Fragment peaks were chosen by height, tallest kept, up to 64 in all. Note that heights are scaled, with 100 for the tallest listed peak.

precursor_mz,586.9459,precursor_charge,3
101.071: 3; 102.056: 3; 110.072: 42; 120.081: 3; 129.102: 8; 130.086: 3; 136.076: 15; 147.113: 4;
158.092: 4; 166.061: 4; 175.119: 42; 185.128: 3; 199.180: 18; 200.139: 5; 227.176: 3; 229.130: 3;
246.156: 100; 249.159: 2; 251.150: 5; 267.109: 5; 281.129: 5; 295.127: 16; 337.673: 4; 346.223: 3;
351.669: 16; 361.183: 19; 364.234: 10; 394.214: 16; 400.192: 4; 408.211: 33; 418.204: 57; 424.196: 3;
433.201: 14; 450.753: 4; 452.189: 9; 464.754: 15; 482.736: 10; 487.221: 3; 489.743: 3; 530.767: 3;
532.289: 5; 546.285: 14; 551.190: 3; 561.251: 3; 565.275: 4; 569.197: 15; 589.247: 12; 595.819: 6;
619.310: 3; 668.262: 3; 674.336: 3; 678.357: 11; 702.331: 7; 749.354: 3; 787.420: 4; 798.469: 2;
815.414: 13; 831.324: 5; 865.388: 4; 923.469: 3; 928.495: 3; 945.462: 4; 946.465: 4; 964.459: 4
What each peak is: 102.056 -> imm(E), 110.072 -> imm(H), 136.076 -> imm(Y), 158.092 -> y1-17, 175.119 -> y1, 199.180 -> a2, 227.176 -> b2, 229.130 -> y2-17, 246.156 -> y2, 251.150 -> internal IH, 267.109 -> internal HE, 346.223 -> b3-18, 361.183 -> y3, 364.234 -> b3, 400.192 -> y4-18, 408.211 -> b8^2+, 418.204 -> y4, 464.754 -> b9^2+, 532.289 -> b5-18, 546.285 -> b10^2+, 551.190 -> y5-18, 569.197 -> y5, 595.819 -> b11^2+, 668.262 -> y6, 678.357 -> b7, 787.420 -> a8, 815.414 -> b8, 831.324 -> y7, 928.495 -> b9
Top candidate: LIHEGGAHIYVC[Trioxidation]GDAR, 0.90
Modified residues: trioxidation on C12
Molecular formula: C74H115N23O25S
Precursor mass error: +0.2 ppm
Bond coverage: 11 of 15
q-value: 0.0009
Organism: Mus musculus
Order taken from the database: E4-A7

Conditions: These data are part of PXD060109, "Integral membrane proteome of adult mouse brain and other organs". Taxon: Mus musculus. Recorded for this sample: genotype: wild type; material: kidney; extract: integral membrane fraction (carbonate-extracted); time: adult. Enzymatic digestion was performed using trypsin.